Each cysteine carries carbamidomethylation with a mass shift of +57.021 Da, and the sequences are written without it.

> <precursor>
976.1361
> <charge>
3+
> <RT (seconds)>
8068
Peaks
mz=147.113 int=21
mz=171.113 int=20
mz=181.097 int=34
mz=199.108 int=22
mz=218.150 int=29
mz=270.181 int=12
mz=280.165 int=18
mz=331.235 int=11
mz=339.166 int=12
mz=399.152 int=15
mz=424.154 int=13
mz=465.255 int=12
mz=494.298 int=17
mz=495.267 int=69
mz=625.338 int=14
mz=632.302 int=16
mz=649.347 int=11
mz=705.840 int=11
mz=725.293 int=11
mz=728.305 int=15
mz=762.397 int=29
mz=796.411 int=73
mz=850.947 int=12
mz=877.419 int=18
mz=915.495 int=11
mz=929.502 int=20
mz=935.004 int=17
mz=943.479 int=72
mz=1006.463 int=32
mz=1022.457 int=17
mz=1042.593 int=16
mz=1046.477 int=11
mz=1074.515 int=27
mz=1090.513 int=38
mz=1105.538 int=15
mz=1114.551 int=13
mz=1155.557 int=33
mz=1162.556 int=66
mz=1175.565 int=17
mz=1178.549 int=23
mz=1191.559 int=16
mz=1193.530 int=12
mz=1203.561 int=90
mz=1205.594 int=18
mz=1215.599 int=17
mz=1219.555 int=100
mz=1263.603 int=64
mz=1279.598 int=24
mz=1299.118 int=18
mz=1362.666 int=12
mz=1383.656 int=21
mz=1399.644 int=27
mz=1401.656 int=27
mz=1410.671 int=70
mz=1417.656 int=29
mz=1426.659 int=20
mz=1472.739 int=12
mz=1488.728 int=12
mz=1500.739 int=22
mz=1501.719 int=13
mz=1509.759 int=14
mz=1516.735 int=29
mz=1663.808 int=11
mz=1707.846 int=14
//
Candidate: [Gln->pyro-Glu]-QVQRPGFFM[Oxidation]EPTVFTGVEDHMYLAK
Assignment confidence: firm, 99%
Chemical formula: C134H196N32O38S2; Calculated mass: 2925.3830 Da; Precursor error: +1.2 ppm; Intensity explained: 65%; Cleavages seen: 20 of 24; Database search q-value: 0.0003; Species: Rattus norvegicus
What each peak is:
mz,ion
147.113,y1
171.113,int. PT-CO
181.097,int. PT-H2O
199.108,int. PT
218.150,y2
331.235,y3
339.166,b3
424.154,int. FM[Oxidation]E
494.298,y4
495.267,b4
625.338,y5
632.302,y11++
649.347,b6
705.840,y12++
725.293,int. PGFFM[Oxidation]E
762.397,y6
796.411,b7
877.419,y7
943.479,b8
1006.463,y8
1090.513,b9
1105.538,y9
1155.557,b10-CH4SO
1162.556,y10
1191.559,a10
1219.555,b10
1263.603,y11
1399.644,b12-H2O
1410.671,y12
1417.656,b12
1488.728,a13
1516.735,b13
1663.808,b14
1707.846,y15

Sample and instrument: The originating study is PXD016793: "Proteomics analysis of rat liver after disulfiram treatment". The sample originates from Rattus norvegicus. Conditions of this sample: strain: Sprague-Dawley; material: liver; treatment: none (standard diet alone); dose: 0 mg/kg body weight; medium: standard diet; time: 12 weeks. The protease here was trypsin. Fragmentation was carried out by HCD, with Q Exactive as the instrument.